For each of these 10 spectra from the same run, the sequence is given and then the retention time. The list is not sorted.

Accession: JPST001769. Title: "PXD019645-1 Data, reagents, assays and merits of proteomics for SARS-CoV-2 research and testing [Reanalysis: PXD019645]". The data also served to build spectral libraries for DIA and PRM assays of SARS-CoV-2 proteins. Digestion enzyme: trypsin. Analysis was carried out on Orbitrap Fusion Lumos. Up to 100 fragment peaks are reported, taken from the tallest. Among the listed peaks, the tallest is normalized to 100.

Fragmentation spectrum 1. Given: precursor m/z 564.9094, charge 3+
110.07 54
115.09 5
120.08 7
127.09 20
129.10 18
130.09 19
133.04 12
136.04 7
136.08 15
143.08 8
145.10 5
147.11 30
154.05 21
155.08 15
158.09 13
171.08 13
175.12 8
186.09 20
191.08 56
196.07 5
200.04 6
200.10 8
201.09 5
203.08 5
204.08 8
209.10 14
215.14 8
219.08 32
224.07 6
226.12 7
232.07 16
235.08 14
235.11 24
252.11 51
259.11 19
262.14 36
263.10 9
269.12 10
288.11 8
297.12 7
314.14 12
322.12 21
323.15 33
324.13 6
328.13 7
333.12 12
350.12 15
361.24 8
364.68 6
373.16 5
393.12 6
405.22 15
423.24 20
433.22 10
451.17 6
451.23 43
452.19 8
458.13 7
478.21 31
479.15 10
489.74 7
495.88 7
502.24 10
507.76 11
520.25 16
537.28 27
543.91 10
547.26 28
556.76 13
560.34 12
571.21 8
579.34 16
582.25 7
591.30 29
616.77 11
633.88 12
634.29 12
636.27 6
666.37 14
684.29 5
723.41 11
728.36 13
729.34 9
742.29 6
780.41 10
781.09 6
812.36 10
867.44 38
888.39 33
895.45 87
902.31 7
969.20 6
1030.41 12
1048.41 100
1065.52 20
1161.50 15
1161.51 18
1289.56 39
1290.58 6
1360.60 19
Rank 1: M(ox)ANAGAIC(cam)C(cam)HLSEDK
ID confidence: confident, 99%
Identified fragments:
immonium H: 110.07
y1-H2O: 129.10
y1-NH3: 130.09
immonium C(cam): 133.04
y1: 147.11
b2-CH4SO: 155.08
a2: 191.08
int AGA: 200.10
b2: 219.08
y2: 262.14
b3-CH4SO: 269.12
int ANAG: 314.14
b3: 333.12
y6++: 364.68
int C(cam)C(cam)H: 458.13
y4: 478.21
int IC(cam)C(cam)H: 571.21
y5: 591.30
y10++: 616.77
y11-H2O++: 636.27
y6: 728.36
y7: 888.39
y8-H2O: 1030.41
y8: 1048.41
y9: 1161.51
y11: 1289.56
y12: 1360.60
Recorded at 5.4 min

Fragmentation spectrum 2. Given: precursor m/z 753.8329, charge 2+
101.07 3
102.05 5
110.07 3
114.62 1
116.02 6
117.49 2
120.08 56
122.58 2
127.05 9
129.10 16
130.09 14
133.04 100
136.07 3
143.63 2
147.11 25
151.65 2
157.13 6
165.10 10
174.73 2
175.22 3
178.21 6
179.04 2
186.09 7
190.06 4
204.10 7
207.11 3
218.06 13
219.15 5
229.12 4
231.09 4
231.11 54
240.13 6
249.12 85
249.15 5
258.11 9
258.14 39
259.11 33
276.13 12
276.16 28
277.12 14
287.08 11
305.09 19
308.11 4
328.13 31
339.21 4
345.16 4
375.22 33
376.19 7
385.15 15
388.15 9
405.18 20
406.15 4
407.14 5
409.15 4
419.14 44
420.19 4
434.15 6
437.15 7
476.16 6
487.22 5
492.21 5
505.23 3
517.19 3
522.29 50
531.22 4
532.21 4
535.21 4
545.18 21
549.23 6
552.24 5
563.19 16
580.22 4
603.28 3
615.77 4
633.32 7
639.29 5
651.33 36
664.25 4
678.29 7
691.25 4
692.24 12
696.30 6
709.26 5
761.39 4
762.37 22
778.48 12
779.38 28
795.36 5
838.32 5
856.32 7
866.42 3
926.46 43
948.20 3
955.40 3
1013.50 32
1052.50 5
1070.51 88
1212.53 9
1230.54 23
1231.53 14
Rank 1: EFC(cam)GSFQEFVEK
ID confidence: confident, 99%
Identified fragments:
immonium Q: 101.07
a1: 102.05
immonium F: 120.08
y1-H2O: 129.10
y1-NH3: 130.09
immonium C(cam): 133.04
y1: 147.11
int C(cam)G-CO: 190.06
int C(cam)G: 218.06
int VE: 229.12
a2: 249.12
int QE: 258.11
y2-H2O: 258.14
b2-H2O: 259.11
b2: 277.12
int C(cam)GS-H2O: 287.08
int C(cam)GS: 305.09
int FC(cam): 308.11
y3: 375.22
int EFV: 376.19
int FQE: 405.18
a3: 409.15
b3-H2O: 419.14
b3: 437.15
b4-H2O: 476.16
int SFQE: 492.21
int EFVE: 505.23
y4: 522.29
int FQEF: 552.24
b5-H2O: 563.19
y10++: 615.77
y5-H2O: 633.32
y5: 651.33
y6-H2O: 761.39
y6-NH3: 762.37
b7-H2O: 838.32
b7: 856.32
y7: 926.46
y8: 1013.50
y9-H2O: 1052.50
y9: 1070.51
y10-H2O: 1212.53
y10: 1230.54
Recorded at 11.6 min

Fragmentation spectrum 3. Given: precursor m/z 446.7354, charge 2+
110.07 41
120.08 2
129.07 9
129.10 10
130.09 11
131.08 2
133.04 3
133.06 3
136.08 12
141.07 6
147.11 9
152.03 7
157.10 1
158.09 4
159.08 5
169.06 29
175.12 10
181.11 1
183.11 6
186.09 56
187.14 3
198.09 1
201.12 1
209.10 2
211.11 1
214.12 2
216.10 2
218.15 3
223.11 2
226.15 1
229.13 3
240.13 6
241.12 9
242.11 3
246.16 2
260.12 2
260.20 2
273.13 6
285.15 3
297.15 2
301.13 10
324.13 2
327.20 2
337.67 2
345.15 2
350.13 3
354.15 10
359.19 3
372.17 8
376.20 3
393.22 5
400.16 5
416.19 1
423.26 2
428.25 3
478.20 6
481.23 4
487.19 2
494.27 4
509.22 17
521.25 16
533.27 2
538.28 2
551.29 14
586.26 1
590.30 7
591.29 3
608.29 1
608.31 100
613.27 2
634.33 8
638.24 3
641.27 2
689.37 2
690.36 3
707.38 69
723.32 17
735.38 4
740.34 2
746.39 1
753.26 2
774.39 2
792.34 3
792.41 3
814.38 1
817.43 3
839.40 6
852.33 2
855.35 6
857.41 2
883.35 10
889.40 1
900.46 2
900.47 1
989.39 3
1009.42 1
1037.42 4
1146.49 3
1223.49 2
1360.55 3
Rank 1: GQVGGTFAR
ID confidence: confident, 99%
Identified fragments:
immonium F: 120.08
int VG-CO: 129.10
int GT-CO: 131.08
int GT-H2O: 141.07
int VG: 157.10
a2: 158.09
int GT: 159.08
b2-NH3: 169.06
y1: 175.12
b2: 186.09
int GGT-H2O: 198.09
int VGG: 214.12
int GGT: 216.10
y2-NH3: 229.13
y2: 246.16
b3: 285.15
y3-NH3: 376.20
y3: 393.22
y4: 494.27
y5: 551.29
y6-H2O: 590.30
y6-NH3: 591.29
y6: 608.31
y7-H2O: 689.37
y7-NH3: 690.36
y7: 707.38
y8-H2O: 817.43
Recorded at 4.6 min

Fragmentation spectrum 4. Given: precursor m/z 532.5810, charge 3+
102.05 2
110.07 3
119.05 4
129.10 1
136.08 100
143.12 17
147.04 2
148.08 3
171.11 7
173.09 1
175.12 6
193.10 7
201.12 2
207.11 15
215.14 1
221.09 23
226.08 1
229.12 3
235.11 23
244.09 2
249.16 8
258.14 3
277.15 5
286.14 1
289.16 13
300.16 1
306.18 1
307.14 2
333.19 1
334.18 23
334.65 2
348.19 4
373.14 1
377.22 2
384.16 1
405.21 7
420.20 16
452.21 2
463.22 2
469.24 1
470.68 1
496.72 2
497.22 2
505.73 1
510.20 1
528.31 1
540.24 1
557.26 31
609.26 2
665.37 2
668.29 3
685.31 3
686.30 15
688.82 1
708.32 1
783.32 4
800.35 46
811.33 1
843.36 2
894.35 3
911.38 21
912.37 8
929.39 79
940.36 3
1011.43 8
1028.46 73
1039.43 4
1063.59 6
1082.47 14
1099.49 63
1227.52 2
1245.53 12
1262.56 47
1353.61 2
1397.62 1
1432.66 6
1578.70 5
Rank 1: YGIYAVENEHMNR
ID confidence: confident, 99%
Identified fragments:
immonium E: 102.05
immonium H: 110.07
immonium Y: 136.08
int GI-CO: 143.12
int GI: 171.11
y1: 175.12
a2: 193.10
int VE-CO: 201.12
int YA-CO: 207.11
b2: 221.09
int EN-H2O: 226.08
int VE: 229.12
int YA: 235.11
int EN: 244.09
int IY-CO: 249.16
int IY: 277.15
y2: 289.16
int AVE: 300.16
a3: 306.18
b3: 334.18
y5-H2O++: 334.65
int IYA: 348.19
int ENE: 373.14
int GIYA: 405.21
y3: 420.20
int YAVE: 463.22
y8-H2O++: 505.73
int ENEH: 510.20
y4-NH3: 540.24
y4: 557.26
y5-H2O: 668.29
y5: 686.30
y12-NH3++: 708.32
y6-NH3: 783.32
y6: 800.35
y7-H2O: 911.38
y7-NH3: 912.37
y7: 929.39
y8-NH3: 1011.43
y8: 1028.46
y9-NH3: 1082.47
y9: 1099.49
y10-NH3: 1245.53
y10: 1262.56
y12: 1432.66
Recorded at 7.1 min

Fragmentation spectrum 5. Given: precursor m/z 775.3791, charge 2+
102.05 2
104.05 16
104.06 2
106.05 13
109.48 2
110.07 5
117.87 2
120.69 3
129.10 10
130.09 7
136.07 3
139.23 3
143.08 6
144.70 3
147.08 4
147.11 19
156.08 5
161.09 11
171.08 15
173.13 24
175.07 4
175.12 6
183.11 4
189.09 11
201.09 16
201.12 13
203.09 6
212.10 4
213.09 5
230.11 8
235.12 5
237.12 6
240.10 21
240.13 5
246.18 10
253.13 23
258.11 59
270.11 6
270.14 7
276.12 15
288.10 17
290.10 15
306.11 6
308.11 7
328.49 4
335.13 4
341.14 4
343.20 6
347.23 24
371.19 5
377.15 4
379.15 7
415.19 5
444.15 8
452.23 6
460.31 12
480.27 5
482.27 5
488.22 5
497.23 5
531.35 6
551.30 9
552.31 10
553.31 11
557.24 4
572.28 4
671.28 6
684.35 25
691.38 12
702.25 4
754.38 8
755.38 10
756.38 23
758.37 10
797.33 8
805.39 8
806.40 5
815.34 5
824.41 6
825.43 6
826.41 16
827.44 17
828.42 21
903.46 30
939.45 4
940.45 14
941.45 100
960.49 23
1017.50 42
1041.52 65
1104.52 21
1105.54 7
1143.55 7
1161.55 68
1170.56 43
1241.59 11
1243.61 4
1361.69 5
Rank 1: TSSLGSGGPDC(cam)AITVK
ID confidence: confident, 99%
Identified fragments:
y1-H2O: 129.10
y1-NH3: 130.09
y1: 147.11
a2: 161.09
b2-H2O: 171.08
b2: 189.09
int GGP: 212.10
y2: 246.18
b3-H2O: 258.11
int GPD: 270.11
b3: 276.12
y3: 347.23
b4-H2O: 371.19
int PDC(cam)A: 444.15
y8++: 452.23
y4: 460.31
y5: 531.35
int PDC(cam)AI: 557.24
y12-H2O++: 572.28
y6: 691.38
y7: 806.40
y8: 903.46
y9: 960.49
y10: 1017.50
y11: 1104.52
y12-H2O: 1143.55
y12: 1161.55
Recorded at 7.9 min

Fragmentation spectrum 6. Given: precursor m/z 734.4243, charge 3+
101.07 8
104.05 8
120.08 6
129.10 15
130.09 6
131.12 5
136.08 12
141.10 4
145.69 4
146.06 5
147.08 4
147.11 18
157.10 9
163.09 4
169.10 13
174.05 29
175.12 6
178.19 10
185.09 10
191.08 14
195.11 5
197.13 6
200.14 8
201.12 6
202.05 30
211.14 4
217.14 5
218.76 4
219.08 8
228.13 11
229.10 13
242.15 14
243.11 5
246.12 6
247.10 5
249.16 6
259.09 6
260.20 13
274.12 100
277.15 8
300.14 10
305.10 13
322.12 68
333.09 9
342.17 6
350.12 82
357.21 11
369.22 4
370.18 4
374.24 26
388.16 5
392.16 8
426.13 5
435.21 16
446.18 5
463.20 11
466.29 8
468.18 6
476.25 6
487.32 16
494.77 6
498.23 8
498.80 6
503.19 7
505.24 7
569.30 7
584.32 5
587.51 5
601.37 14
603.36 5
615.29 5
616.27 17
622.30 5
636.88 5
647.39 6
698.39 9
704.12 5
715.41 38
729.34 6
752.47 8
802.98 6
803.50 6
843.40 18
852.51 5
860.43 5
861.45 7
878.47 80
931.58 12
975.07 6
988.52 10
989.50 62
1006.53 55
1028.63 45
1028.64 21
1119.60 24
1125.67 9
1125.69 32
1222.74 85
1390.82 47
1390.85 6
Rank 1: SPANGAVTLPAPPPPPVLRPPR
ID confidence: confident, 99%
Identified fragments:
a2: 157.10
y1: 175.12
b2: 185.09
a3: 228.13
a4: 342.17
y3: 369.22
b4: 370.18
y8++: 466.29
b6: 498.23
y11-NH3++: 603.36
y12++: 647.39
y14++: 752.47
y15++: 802.98
y16++: 852.51
y8: 931.58
y9: 1028.64
y10: 1125.69
y11: 1222.74
y13: 1390.82
Recorded at 11.7 min

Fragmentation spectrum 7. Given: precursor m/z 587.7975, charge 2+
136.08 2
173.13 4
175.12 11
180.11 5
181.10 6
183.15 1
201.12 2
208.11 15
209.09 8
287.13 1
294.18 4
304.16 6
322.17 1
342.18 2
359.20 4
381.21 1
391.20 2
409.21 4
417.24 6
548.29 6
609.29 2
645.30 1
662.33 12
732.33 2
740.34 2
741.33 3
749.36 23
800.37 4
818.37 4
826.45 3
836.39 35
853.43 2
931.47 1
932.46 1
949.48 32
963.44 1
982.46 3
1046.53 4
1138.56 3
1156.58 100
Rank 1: QPLSSNMIER
ID confidence: confident, 99%
Identified fragments:
int LS-CO: 173.13
y1: 175.12
int LS: 201.12
b2-H2O: 208.11
b2-NH3: 209.09
y2-NH3: 287.13
y2: 304.16
b3-NH3: 322.17
b4-NH3: 409.21
y3: 417.24
y4: 548.29
b6-H2O: 609.29
y5-NH3: 645.30
y5: 662.33
y6-NH3: 732.33
b7-H2O: 740.34
b7-NH3: 741.33
y6: 749.36
y7-H2O: 818.37
y7: 836.39
b8-H2O: 853.43
y8-H2O: 931.47
y8-NH3: 932.46
y8: 949.48
b9-H2O: 982.46
y9: 1046.53
Recorded at 7.1 min

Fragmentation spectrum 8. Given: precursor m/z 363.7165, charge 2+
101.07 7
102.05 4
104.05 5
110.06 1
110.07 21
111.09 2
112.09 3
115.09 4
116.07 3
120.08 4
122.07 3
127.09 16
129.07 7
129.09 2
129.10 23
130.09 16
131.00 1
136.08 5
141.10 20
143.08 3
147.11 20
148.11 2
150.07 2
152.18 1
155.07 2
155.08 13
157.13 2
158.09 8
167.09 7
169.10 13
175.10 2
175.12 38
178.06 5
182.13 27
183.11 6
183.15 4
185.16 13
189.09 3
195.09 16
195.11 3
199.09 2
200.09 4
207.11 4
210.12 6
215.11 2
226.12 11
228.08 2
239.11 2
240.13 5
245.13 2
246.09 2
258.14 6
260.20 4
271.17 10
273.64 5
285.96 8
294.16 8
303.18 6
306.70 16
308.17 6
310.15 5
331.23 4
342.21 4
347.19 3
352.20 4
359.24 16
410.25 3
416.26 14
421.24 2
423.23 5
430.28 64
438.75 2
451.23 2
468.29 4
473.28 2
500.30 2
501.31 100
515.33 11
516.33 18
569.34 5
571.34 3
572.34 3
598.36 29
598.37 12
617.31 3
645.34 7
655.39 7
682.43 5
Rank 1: AGPAAALR
ID confidence: confident, 99%
Identified fragments:
a2: 101.07
immonium R-NH3: 112.09
b2: 129.07
y1-NH3: 158.09
y1: 175.12
b3: 226.12
int PAA: 240.13
y2-NH3: 271.17
y3-NH3: 342.21
y3: 359.24
y4: 430.28
y5: 501.31
y6: 598.37
y7: 655.39
Recorded at 4.4 min

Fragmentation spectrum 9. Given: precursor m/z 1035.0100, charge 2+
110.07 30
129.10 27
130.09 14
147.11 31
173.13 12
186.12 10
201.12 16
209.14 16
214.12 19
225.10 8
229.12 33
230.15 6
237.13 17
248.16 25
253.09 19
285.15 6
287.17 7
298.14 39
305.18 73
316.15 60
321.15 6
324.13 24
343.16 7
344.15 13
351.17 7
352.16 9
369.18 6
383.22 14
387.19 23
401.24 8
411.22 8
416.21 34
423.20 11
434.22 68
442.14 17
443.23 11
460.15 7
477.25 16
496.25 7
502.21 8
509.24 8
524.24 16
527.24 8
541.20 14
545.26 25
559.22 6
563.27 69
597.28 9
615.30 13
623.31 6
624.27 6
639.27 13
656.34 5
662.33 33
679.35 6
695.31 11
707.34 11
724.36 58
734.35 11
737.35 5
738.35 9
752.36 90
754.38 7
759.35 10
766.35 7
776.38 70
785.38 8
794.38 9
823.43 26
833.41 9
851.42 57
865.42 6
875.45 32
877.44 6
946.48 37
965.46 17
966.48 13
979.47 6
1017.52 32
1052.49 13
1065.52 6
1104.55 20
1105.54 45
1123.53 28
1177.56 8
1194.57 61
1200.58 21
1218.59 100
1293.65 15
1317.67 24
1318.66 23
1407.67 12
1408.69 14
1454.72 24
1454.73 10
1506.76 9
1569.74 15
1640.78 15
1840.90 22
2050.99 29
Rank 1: IDSIADHVNSAAVNVEEGTK
ID confidence: confident, 99%
Identified fragments:
immonium H: 110.07
y1-H2O: 129.10
y1-NH3: 130.09
y1: 147.11
int VN-CO: 186.12
a2: 201.12
int HV-CO: 209.14
int VN: 214.12
int DH-CO: 225.10
b2: 229.12
y2-H2O: 230.15
int HV: 237.13
y2: 248.16
int DH: 253.09
int AVN: 285.15
y3-H2O: 287.17
b3-H2O: 298.14
y3: 305.18
b3: 316.15
int ADH: 324.13
int NVE: 343.16
int NSAA: 344.15
int HVN: 351.17
int DHV: 352.16
int DSIA: 387.19
b4-H2O: 411.22
y4-H2O: 416.21
int ADHV: 423.20
y4: 434.22
y5-H2O: 545.26
y5: 563.27
b6-H2O: 597.28
b6: 615.30
y6: 662.33
a7: 724.36
b7-H2O: 734.35
b7: 752.36
y7-NH3: 759.35
y7: 776.38
y15++: 785.38
a8: 823.43
b8-H2O: 833.41
b8: 851.42
y8: 875.45
y17++: 877.44
y9: 946.48
b9: 965.46
y10: 1017.52
b10: 1052.49
y11: 1104.55
b11: 1123.53
b12: 1194.57
y12-H2O: 1200.58
y12: 1218.59
b13: 1293.65
y13: 1317.67
b14: 1407.67
y14: 1454.72
b15: 1506.76
y15: 1569.74
y16: 1640.78
y18: 1840.90
Recorded at 9.1 min

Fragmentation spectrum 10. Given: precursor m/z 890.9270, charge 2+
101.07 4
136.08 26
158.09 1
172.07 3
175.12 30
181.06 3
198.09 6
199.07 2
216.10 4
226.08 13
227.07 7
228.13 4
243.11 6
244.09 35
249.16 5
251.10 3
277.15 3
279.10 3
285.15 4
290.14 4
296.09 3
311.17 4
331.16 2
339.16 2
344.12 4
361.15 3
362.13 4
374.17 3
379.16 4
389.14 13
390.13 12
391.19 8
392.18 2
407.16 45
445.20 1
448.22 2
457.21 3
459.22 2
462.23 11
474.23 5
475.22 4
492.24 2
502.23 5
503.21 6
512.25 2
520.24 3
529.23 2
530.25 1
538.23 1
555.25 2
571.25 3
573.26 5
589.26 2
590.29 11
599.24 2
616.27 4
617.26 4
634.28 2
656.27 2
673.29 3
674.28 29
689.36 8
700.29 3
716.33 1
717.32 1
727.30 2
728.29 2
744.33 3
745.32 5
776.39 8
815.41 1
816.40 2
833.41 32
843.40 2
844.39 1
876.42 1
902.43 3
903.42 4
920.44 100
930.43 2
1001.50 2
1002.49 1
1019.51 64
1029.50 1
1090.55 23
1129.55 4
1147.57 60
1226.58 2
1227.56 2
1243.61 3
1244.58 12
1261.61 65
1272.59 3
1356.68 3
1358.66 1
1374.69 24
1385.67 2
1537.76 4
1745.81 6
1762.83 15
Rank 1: QDYLNGAVSGSVQATDR
ID confidence: confident, 99%
Identified fragments:
a1: 101.07
immonium Y: 136.08
y1-NH3: 158.09
int NG: 172.07
y1: 175.12
a2: 216.10
b2-H2O: 226.08
b2-NH3: 227.07
int LN: 228.13
int NGA: 243.11
b2: 244.09
int YL-CO: 249.16
int DY-CO: 251.10
int YL: 277.15
int DY: 279.10
int LNG: 285.15
y2: 290.14
int VSGS: 331.16
y3-NH3: 374.17
a3: 379.16
b3-H2O: 389.14
b3-NH3: 390.13
y3: 391.19
int DYL: 392.18
b3: 407.16
y4-NH3: 445.20
int YLNG: 448.22
y4: 462.23
a4: 492.24
b4-H2O: 502.23
b4-NH3: 503.21
b4: 520.24
y5-NH3: 573.26
y5: 590.29
b5-H2O: 616.27
b5-NH3: 617.26
b5: 634.28
b6-H2O: 673.29
b6-NH3: 674.28
y6: 689.36
b7-H2O: 744.33
b7-NH3: 745.32
y7: 776.39
y8-H2O: 815.41
y8: 833.41
b8-H2O: 843.40
y9-H2O: 902.43
y9-NH3: 903.42
y9: 920.44
b9-H2O: 930.43
y10-H2O: 1001.50
y10-NH3: 1002.49
y10: 1019.51
y11: 1090.55
y12-H2O: 1129.55
y12: 1147.57
y13-H2O: 1243.61
y13-NH3: 1244.58
y13: 1261.61
y14-H2O: 1356.68
y14: 1374.69
y15: 1537.76
Recorded at 9.0 min